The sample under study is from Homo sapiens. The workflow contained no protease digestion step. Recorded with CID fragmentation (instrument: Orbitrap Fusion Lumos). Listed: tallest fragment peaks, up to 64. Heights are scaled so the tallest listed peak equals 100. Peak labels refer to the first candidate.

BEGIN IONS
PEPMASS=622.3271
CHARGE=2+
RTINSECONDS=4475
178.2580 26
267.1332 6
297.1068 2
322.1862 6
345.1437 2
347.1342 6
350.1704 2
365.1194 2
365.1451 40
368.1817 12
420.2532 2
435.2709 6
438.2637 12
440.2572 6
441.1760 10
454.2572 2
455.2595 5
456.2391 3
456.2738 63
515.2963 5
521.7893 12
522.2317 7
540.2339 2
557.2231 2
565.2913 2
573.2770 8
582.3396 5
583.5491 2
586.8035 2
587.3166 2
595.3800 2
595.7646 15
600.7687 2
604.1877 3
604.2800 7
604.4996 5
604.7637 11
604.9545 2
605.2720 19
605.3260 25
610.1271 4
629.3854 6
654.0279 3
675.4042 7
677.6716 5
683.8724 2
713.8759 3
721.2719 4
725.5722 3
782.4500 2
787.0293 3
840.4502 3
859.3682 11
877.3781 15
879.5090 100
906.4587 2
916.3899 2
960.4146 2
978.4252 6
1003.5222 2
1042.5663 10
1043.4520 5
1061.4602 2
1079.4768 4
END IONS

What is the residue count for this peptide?
10 residues in total.

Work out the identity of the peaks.
y7 879.51
b3 365.15
y8^2 521.79
y8 1042.57
y3 435.27
y2 322.19
b3-18 347.13
y7^2 440.26
y4 582.34
y6 782.45

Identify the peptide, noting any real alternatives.
NSYPSLFIFR (99%)

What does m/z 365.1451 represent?
The peak at m/z 365.1451 belongs to b3, i.e. the first 3 residues (NSY), charge 1+.

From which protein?
DnaJ homolog subfamily C member 10 (DNAJC10, Q8IXB1), residues 199 to 208.

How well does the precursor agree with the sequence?
The theoretical m/z is 622.3271, which gives an error of 0.0 ppm.

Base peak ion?
At m/z 879.5090: y7, corresponding to the last 7 residues (PSLFIFR), charge 1+.